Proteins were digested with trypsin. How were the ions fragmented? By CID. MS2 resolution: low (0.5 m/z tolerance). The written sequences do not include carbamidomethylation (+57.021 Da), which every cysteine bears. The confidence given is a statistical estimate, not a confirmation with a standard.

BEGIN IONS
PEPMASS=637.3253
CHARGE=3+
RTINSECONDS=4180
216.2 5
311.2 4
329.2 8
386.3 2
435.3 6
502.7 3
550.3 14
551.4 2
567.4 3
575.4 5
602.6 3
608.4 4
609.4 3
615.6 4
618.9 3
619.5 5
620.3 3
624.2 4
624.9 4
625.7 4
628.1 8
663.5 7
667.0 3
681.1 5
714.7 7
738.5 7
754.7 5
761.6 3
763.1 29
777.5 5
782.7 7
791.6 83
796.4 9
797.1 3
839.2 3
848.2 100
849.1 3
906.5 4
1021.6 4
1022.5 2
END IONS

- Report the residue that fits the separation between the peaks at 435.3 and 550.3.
  gap=115.0; residue=aspartate (D); residue mass=115.0

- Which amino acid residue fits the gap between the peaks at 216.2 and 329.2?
  The gap equals 113.0 and corresponds to leucine or isoleucine (L/I), which has a residue mass of 113.1.

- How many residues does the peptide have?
  16 residues long.

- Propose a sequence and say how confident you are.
  - SKIGPYDKDENIDFLR - 0.99

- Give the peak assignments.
  216.2  b2
311.2  b3-H2O
329.2  b3
386.3  b4
435.3  y3
550.3  y4
551.4  y4 M+1
567.4  b10 2+
575.4  y9 2+
663.5  y5
681.1  b12 2+
738.5  b13 2+
761.6  b7
763.1  y12 2+
777.5  y6
791.6  y13 2+
848.2  y14 2+
906.5  y7
1021.6  y8
1022.5  y8 M+1

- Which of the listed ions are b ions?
  b2, b3, b4, b7, b10, b12 and b13.